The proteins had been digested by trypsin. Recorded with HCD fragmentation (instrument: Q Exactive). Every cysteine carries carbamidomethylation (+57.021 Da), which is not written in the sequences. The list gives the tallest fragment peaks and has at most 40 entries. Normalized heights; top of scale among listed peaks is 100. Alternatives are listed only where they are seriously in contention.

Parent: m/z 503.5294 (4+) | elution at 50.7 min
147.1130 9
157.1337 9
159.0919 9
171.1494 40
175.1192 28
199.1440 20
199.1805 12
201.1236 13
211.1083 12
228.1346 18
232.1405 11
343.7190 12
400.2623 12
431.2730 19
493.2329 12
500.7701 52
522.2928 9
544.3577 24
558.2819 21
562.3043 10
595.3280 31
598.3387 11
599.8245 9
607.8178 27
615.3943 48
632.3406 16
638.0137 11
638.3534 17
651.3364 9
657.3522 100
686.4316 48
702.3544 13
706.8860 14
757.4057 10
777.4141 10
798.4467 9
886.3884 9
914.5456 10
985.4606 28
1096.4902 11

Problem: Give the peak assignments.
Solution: y1 (175.1192), b2-NH3 (211.1083), b2 (228.1346), y6²⁺ (343.7190), y7²⁺ (400.2623), y3 (431.2730), y9²⁺ (522.2928), y4 (544.3577), y15³⁺ (562.3043), y16³⁺ (595.3280), y5 (615.3943), y17³⁺ (638.0137), y17³⁺ isotope (638.3534), y6 (686.4316), y8 (914.5456)

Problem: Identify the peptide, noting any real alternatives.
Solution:
1. VQVERDGLAEDLAALKQR, confident

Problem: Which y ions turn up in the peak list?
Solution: y1, y3, y4, y5, y6, y7, y8, y9, y15, y16 and y17.

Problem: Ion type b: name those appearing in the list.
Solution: b2.

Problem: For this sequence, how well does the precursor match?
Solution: The theoretical value, m/z 503.5287, yields a relative error of +1.3 ppm.

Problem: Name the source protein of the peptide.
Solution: Peripherin (PRPH, P41219, Homo sapiens), residues 165 to 182; the same sequence is also encoded elsewhere (other genes: 1).